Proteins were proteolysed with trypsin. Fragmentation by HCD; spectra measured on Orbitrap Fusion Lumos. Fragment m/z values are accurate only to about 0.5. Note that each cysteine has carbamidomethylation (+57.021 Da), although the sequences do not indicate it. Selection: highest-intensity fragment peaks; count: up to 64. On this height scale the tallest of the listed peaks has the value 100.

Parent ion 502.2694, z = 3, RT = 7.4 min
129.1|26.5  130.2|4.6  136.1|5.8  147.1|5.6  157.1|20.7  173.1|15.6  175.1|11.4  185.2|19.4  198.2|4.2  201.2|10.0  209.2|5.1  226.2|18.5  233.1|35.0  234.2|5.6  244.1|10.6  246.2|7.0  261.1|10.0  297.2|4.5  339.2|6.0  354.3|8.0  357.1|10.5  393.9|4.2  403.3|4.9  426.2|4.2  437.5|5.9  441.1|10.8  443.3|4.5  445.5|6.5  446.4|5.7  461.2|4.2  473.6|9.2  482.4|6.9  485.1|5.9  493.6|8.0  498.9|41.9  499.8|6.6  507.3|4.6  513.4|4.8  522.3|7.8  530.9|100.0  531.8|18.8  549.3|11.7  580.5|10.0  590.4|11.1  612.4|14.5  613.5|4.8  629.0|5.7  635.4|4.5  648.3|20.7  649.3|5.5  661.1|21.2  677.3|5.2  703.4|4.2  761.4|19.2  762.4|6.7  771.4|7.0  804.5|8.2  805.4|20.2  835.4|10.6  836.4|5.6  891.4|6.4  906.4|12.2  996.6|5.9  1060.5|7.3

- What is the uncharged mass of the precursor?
  First m/z − 1.00728, then × 3: 1503.786 Da.

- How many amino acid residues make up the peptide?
  Number of residues: 13.

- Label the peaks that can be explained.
  - 175.1: y1+
- 507.3: y4+
- 635.4: y5+
- 835.4: y7+
- 482.4: y8++
- 1060.5: y9+
- 530.9: y9++
- 354.3: y9+++
- 612.4: y10++
- 661.1: y11++
- 441.1: y11+++
- 185.2: b2+
- 157.1: y1-H2O+ or a2+
- 136.1: imm. Y
- 836.4: y7+ M+1

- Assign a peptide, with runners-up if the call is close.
  IAPYPQAEKGM(ox)KR
Certainty: confident
Not ruled out: none